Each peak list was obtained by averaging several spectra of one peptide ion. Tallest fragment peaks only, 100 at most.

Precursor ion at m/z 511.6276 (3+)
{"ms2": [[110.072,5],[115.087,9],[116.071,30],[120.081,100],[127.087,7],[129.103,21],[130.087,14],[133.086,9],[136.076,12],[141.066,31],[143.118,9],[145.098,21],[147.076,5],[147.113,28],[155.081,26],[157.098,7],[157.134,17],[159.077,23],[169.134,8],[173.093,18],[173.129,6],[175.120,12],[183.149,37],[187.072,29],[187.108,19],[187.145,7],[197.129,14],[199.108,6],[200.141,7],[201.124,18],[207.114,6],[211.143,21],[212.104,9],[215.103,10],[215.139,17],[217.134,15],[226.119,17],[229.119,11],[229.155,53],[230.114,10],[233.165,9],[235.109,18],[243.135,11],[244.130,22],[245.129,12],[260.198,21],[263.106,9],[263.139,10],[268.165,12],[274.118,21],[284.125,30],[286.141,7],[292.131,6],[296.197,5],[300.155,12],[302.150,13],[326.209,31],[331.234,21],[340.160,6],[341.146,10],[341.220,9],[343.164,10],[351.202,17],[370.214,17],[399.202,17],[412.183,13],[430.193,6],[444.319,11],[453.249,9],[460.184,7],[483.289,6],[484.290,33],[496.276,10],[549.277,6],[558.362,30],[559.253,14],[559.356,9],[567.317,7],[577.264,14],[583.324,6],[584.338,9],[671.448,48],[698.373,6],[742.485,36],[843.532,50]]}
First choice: ADVGSFITALNLAIK
Assignment confidence: confident, 99%
Mods: none
Formula: C70H117N17O21
Calculated mass: 1531.8610 Da
Intensity explained: 42%
Cleavages seen: 13 of 14
From protein: 4-hydroxythreonine-4-phosphate dehydrogenase (pdxA, P19624)
Taxon: Escherichia coli
Peak labels:
| m/z | ion |
|---|---|
| 120.081 | F immonium |
| 843.532 | y8+ |
| 671.448 | y6+ |
| 742.485 | y7+ |
| 558.362 | y5+ |
| 187.072 | b2+ |
| 147.113 | y1+ |
| 159.077 | a2+ |
| 244.130 | int. VGS |
| 331.234 | y3+ |
| 129.103 | y1-H2O+ |
| 260.198 | y2+ |
| 274.118 | int. GSF-H2O |
| 226.119 | int. VGS-H2O |
| 130.087 | y1-NH3+ |
| 577.264 | b6+ |
| 559.253 | b6-H2O+ |
| 412.183 | b5-H2O+ |
| 444.319 | y4+ |
| 343.164 | b4+ |
| 341.220 | int. LNL |
| 559.356 | y5+ isotope |
| 286.141 | b3+ |
| 430.193 | b5+ |
| 549.277 | a6+ |
| 292.131 | int. GSF |

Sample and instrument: In terms of species, the sample is from Escherichia coli. Dissociation method: HCD.